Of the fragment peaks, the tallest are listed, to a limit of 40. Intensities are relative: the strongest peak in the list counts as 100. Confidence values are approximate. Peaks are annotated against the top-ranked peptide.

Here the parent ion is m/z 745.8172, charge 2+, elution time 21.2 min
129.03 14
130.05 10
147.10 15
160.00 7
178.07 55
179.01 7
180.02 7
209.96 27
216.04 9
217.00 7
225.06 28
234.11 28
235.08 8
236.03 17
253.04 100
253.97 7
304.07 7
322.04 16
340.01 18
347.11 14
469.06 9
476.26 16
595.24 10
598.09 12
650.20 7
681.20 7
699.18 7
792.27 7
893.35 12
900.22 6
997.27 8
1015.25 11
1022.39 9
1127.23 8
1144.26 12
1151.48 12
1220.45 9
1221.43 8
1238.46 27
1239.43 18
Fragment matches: y1 147.10, y2 234.11, y3 347.11, y4 476.26, y7 792.27, y8 893.35, y9 1022.39, y10 1151.48, y11 1238.46, b2 253.04, b3 340.01, b4 469.06, b5 598.09, b6 699.18, b8 900.22, b9 1015.25, b10 1144.26, y1-H2O 129.03, y2-H2O 216.04, y11-H2O 1220.45, b2-NH3 236.03, b3-H2O 322.04, b6-H2O 681.20, b9-H2O 997.27, b10-NH3 1127.23, a2 225.06
Suggested sequence: DHSEETNSDELSK
How sure: 0.99
Modified residues: none; Explained intensity: 70%; Cleavages seen: 10 of 12; Measured neutral mass: 1489.620 Da; Termini: one end was not made by the enzyme; Order not shown by the fragments: D1-H2, N7-S8

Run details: The sample was digested using trypsin. The peptide ions were fragmented by HCD. Fragment tolerance: 0.5 m/z.